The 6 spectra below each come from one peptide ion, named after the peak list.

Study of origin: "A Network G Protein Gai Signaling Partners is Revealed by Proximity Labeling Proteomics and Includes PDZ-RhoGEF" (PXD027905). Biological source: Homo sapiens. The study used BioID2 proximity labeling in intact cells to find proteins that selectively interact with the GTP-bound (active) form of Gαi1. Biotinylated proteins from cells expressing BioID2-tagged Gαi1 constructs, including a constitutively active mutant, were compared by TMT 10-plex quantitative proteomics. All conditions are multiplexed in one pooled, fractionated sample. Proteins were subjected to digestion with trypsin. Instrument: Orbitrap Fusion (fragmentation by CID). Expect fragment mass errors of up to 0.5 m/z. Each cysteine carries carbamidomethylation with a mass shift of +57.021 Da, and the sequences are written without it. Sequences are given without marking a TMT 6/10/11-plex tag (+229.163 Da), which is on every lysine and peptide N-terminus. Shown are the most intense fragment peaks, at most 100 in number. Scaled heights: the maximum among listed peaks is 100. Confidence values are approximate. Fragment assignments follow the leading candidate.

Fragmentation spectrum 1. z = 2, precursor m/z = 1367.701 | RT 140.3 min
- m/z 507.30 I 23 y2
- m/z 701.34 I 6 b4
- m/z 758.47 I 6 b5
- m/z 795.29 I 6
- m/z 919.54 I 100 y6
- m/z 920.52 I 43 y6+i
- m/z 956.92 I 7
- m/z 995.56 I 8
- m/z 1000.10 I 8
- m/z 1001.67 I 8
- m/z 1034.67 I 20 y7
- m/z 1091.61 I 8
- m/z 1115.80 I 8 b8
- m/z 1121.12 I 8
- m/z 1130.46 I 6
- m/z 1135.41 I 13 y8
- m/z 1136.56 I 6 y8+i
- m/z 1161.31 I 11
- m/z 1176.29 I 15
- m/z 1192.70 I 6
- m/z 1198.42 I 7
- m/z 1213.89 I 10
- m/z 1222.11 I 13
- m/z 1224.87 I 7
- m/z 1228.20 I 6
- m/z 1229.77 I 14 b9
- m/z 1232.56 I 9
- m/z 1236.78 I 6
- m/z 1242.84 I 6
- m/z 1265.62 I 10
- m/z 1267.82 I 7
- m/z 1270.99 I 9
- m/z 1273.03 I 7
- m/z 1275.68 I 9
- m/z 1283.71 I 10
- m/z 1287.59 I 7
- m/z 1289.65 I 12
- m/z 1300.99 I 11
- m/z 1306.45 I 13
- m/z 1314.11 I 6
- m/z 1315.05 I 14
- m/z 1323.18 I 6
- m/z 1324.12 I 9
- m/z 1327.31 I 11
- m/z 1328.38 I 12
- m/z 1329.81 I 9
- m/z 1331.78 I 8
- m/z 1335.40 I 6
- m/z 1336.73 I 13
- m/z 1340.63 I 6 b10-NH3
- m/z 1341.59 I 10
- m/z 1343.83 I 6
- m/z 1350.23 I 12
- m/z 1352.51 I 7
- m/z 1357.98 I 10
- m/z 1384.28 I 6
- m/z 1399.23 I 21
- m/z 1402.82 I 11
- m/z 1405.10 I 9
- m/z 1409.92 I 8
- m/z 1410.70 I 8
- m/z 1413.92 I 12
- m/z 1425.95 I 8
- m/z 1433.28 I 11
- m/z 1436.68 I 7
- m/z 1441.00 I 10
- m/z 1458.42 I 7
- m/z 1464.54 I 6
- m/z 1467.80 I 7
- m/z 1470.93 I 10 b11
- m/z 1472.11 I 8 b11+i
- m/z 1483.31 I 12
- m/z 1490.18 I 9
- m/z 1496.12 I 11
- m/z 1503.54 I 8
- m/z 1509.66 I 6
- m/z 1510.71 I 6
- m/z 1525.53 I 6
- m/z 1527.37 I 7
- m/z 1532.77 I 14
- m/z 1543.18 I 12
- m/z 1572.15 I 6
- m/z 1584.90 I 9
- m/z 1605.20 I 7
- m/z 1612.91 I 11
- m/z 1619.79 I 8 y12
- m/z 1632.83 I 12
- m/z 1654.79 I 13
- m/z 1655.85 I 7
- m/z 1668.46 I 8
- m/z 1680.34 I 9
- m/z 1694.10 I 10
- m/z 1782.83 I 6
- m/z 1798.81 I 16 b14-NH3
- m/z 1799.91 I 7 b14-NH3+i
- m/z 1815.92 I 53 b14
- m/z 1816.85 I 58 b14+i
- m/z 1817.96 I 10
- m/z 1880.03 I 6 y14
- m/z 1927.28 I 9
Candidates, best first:
  EDLNGPFLNQLETDPSLDMK (near certain, 99%)
Chemical formula: C114[13C]8H194N26[15N]2O40S
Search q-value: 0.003
Source protein: Serine/arginine repetitive matrix protein 2 (SRRM2, Q9UQ35)
Residues: 1353-1372
Taxon: Homo sapiens
Measured neutral mass: 2733.387 Da

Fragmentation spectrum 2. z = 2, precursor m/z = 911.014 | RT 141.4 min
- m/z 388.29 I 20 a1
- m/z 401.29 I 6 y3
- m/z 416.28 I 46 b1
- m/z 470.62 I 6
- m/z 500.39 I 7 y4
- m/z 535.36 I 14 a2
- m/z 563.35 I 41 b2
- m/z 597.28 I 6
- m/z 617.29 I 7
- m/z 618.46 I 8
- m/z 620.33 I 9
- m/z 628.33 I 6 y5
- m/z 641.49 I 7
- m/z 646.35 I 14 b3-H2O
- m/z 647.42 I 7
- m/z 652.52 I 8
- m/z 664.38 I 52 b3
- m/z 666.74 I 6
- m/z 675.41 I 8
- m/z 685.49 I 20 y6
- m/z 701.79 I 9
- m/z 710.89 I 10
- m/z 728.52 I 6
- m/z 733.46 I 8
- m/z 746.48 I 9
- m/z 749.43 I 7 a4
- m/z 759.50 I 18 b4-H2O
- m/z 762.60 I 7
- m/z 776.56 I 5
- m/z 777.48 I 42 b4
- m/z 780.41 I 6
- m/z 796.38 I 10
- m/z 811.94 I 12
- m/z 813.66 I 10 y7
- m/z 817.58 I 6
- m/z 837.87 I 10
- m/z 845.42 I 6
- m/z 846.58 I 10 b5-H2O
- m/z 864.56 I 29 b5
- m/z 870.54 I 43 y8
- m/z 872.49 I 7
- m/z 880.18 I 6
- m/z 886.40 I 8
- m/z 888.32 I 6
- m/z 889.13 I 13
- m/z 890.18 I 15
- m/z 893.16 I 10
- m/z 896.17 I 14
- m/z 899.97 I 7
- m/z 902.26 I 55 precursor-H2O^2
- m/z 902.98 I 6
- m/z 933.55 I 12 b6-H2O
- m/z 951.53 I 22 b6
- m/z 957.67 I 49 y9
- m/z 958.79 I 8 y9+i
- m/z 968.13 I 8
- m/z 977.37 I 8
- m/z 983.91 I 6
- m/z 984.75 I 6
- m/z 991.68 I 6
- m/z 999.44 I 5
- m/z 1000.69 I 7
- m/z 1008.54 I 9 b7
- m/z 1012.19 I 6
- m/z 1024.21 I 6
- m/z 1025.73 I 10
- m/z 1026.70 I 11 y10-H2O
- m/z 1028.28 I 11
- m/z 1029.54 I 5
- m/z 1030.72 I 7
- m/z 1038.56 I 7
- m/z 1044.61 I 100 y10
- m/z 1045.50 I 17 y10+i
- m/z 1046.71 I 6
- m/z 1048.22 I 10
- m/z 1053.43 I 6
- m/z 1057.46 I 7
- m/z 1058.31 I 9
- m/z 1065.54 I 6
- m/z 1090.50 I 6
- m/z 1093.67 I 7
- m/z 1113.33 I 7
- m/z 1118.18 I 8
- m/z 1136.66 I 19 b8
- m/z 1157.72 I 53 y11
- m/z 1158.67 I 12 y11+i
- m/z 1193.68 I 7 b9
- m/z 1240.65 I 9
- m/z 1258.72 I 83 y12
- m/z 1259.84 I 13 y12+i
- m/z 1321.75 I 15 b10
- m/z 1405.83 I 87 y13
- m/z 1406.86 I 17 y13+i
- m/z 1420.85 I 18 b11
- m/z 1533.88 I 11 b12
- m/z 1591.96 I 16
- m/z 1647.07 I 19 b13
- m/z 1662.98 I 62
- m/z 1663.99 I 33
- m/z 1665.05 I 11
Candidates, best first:
  WFTLSSGQGQVLLR (near certain, 99%)
Chemical formula: C81[13C]4H134N21[15N]O22
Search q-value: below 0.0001
Source protein: Extended synaptotagmin-1 (ESYT1, Q9BSJ8)
Residues: 894-907
Taxon: Homo sapiens
Measured neutral mass: 1820.013 Da

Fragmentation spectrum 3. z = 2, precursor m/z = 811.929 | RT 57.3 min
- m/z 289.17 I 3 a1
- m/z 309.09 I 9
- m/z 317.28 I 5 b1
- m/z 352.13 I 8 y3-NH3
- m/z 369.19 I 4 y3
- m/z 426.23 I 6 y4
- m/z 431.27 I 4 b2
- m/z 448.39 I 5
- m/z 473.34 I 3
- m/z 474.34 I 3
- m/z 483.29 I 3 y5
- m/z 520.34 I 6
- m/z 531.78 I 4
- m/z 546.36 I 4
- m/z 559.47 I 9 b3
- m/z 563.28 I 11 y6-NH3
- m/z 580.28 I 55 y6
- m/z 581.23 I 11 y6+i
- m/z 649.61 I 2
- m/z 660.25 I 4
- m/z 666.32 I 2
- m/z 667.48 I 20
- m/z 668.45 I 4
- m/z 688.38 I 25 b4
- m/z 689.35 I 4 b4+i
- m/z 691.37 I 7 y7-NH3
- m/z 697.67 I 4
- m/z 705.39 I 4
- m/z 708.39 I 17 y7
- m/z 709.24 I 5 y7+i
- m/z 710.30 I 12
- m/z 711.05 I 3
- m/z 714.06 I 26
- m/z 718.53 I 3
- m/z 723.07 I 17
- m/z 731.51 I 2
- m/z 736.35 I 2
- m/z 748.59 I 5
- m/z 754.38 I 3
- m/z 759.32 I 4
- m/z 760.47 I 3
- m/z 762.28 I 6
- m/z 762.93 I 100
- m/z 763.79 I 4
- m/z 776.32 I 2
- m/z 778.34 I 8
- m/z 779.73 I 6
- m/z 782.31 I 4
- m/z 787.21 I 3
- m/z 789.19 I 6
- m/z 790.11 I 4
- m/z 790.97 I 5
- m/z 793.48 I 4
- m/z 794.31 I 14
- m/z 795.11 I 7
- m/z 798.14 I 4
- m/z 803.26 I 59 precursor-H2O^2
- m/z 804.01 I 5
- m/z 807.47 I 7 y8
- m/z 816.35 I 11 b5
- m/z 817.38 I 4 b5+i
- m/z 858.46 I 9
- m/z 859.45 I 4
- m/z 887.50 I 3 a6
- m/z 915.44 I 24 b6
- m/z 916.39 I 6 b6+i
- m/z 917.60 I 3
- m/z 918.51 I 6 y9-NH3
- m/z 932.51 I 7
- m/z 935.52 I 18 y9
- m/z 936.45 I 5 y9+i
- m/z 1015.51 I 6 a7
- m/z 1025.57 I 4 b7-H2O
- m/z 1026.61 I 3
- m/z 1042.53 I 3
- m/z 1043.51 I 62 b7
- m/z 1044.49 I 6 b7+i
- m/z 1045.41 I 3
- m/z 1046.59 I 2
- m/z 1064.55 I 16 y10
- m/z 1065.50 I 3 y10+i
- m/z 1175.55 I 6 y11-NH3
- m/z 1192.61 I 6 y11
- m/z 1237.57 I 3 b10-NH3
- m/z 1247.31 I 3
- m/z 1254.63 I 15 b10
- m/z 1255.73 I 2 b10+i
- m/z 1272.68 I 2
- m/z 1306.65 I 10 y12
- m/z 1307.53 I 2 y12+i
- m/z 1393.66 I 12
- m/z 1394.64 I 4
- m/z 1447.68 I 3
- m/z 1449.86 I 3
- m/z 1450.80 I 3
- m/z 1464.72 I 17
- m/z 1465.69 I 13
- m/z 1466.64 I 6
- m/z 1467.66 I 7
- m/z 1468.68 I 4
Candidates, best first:
  SNQEQVQPGGPPR (near certain, 99%)
Chemical formula: C65[13C]4H112N21[15N]O23
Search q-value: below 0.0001
Source protein: 3'-5' exoribonuclease HELZ2 (HELZ2, Q9BYK8)
Residues: 2441-2453
Taxon: Homo sapiens
Measured neutral mass: 1621.843 Da

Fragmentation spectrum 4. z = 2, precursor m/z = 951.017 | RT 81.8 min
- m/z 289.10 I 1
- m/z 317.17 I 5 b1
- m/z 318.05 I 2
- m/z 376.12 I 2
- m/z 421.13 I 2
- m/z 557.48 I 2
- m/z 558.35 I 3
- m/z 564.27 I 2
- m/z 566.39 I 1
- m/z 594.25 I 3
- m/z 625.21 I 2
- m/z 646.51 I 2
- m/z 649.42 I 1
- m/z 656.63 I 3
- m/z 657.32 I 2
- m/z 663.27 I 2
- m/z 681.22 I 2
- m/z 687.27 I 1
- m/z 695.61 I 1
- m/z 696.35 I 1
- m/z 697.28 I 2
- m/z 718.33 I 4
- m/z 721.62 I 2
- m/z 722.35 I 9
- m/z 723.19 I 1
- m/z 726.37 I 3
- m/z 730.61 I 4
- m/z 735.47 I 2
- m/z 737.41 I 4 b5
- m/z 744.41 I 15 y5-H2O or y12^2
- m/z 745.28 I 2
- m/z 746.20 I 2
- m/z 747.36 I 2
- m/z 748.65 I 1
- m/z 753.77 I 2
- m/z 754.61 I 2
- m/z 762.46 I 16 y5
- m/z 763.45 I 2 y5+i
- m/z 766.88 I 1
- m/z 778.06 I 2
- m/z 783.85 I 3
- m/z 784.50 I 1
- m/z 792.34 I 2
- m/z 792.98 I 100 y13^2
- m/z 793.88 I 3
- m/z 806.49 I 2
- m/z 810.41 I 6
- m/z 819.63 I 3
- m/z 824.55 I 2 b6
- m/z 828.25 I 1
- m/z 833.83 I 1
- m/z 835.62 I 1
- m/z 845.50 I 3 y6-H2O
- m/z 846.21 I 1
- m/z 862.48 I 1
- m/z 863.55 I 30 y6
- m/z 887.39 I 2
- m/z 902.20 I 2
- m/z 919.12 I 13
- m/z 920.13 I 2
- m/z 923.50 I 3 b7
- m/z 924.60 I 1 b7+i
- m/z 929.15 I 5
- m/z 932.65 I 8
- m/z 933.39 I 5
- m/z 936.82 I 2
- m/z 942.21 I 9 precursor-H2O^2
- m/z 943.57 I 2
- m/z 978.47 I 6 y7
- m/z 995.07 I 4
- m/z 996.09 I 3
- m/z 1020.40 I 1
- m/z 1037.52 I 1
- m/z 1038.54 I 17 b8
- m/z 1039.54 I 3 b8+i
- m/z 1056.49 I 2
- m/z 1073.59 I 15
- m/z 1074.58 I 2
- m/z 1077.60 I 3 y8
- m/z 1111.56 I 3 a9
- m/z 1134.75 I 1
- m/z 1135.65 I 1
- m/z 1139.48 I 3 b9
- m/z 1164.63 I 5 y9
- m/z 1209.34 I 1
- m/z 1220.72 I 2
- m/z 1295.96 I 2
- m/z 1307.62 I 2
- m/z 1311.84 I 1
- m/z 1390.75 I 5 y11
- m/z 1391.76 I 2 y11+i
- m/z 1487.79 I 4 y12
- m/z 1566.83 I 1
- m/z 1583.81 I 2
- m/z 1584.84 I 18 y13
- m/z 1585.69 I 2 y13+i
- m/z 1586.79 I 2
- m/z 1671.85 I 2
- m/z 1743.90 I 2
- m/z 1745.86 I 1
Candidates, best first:
  SPPPESVDTPTSTK (near certain, 99%)
Chemical formula: C77[13C]8H139N17[15N]2O29
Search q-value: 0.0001
Source protein: Proliferation marker protein Ki-67 (MKI67, P46013)
Residues: 1131-1144
Taxon: Homo sapiens
Measured neutral mass: 1900.019 Da

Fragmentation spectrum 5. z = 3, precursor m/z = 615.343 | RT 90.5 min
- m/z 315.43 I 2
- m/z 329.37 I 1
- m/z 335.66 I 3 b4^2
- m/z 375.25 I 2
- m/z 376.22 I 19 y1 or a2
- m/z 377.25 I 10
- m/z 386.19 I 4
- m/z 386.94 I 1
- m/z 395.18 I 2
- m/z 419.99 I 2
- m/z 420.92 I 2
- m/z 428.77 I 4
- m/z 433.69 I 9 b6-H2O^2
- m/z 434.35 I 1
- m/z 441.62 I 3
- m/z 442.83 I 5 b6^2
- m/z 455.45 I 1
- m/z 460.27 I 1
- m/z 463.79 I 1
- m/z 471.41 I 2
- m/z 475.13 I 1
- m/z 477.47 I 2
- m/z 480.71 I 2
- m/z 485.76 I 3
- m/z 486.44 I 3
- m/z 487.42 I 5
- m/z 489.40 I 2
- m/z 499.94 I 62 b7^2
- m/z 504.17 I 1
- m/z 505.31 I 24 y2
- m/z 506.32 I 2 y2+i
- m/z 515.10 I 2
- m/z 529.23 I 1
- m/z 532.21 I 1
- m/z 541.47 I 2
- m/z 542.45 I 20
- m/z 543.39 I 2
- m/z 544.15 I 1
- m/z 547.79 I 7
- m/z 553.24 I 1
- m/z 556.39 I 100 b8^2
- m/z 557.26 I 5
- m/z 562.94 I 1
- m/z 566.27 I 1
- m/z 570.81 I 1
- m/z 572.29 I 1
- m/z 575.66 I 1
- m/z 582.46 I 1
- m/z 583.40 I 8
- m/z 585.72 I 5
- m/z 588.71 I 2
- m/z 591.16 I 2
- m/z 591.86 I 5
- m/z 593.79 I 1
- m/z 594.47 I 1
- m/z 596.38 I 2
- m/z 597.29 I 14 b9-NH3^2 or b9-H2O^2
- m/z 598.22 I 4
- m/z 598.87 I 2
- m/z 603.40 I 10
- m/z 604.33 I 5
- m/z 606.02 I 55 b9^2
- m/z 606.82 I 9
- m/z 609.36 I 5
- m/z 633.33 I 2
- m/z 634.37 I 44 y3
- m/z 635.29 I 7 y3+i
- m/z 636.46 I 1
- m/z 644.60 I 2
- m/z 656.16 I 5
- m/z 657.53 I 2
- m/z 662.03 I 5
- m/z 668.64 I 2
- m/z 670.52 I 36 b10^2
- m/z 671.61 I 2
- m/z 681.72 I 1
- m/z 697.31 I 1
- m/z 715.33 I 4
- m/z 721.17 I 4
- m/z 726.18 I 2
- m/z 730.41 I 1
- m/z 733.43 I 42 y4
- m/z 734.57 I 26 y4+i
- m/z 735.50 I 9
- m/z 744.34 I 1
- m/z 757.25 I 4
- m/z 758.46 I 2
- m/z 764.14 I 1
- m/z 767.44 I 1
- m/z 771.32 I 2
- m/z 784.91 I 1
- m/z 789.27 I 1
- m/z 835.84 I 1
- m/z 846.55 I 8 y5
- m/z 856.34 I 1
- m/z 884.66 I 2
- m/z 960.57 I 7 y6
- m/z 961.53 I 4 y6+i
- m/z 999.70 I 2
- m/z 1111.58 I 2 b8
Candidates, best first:
  SSHETLNIVEEK (near certain, 99%)
Chemical formula: C74[13C]8H136N18[15N]2O27
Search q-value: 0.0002
Source protein: Band 4.1-like protein 2 (EPB41L2, O43491)
Residues: 682-693
Taxon: Homo sapiens
Measured neutral mass: 1843.007 Da

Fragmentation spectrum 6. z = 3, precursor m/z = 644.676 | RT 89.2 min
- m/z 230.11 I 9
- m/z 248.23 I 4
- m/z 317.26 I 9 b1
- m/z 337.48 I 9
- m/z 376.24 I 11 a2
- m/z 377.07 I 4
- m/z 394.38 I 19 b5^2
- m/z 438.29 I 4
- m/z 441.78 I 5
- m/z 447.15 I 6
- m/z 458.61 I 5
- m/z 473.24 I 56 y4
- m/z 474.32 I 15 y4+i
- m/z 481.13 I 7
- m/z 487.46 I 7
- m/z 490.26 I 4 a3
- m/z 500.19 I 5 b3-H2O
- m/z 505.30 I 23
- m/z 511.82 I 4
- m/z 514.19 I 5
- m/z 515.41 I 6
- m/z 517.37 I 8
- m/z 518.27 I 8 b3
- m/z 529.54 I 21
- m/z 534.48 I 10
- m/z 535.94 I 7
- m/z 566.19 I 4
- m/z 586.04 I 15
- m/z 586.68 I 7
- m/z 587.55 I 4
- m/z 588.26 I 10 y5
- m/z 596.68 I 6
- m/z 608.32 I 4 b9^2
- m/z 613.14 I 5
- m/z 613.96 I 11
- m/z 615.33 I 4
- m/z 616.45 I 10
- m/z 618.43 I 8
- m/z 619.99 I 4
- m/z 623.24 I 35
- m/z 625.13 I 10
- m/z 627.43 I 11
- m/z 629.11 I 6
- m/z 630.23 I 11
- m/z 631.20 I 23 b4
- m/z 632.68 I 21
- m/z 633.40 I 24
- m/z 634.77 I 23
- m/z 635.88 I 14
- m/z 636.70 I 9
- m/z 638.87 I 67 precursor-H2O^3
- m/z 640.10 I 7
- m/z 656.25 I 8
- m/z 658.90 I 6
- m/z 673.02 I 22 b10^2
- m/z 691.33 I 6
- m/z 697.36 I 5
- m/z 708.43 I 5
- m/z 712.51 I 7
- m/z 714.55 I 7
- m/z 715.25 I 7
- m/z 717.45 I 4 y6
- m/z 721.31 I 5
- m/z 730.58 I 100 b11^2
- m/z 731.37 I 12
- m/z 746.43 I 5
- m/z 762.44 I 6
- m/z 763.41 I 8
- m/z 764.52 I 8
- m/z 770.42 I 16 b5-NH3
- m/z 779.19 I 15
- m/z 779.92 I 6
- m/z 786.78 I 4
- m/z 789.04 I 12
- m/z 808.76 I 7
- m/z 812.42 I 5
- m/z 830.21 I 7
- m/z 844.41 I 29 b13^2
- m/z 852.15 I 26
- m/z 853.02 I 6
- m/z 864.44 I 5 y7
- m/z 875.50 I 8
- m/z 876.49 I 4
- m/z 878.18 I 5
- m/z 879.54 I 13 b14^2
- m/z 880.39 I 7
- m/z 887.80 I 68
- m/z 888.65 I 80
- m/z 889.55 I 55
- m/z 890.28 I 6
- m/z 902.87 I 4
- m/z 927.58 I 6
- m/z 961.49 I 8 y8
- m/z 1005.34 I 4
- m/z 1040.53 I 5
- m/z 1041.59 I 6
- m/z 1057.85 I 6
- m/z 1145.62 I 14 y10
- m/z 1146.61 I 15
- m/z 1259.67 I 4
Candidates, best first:
  SSNIRPSPFEDLNAR (near certain, 99%)
Chemical formula: C80[13C]4H135N24[15N]O27
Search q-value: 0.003
Source protein: Sprouty-related, EVH1 domain-containing protein 1 (SPRED1, Q7Z699)
Residues: 170-184
Taxon: Homo sapiens
Measured neutral mass: 1931.006 Da